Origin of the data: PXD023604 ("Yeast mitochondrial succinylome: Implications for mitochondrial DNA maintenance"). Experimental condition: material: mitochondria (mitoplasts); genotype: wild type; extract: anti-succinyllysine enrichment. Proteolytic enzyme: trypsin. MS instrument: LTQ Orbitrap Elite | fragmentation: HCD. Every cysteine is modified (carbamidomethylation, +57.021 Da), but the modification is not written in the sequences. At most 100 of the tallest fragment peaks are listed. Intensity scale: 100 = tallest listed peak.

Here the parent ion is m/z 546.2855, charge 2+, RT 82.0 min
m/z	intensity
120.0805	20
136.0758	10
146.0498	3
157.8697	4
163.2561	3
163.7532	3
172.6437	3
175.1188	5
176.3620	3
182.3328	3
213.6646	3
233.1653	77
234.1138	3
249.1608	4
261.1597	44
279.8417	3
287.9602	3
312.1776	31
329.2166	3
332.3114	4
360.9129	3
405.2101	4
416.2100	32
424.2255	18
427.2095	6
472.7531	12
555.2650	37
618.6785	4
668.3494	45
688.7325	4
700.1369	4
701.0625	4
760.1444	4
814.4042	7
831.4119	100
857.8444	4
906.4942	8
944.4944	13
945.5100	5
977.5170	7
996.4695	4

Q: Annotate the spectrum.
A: 175.1188 [y1 +R], 312.1776 [y2 +H], 427.2095 [y3 +D], 555.2650 [y4 +Q], 668.3494 [y5 +L], 831.4119 [y6 +Y], 416.2100 [y6++], 944.4944 [y7 +L], 472.7531 [y7++], 261.1597 [b2 +FL], 424.2255 [b3 +Y], 233.1653 [a2], 120.0805 [imm F], 136.0758 [imm Y]

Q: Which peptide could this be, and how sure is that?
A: FLYLQDHR
Certainty: 0.99

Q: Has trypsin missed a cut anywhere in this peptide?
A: Zero missed sites.

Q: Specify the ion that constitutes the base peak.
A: You are looking at y6 at m/z 831.4119, which corresponds to the last 6 residues (YLQDHR), charge 1+.

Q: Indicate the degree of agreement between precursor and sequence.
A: Against the calculated m/z of 546.2853, the error is +0.4 ppm.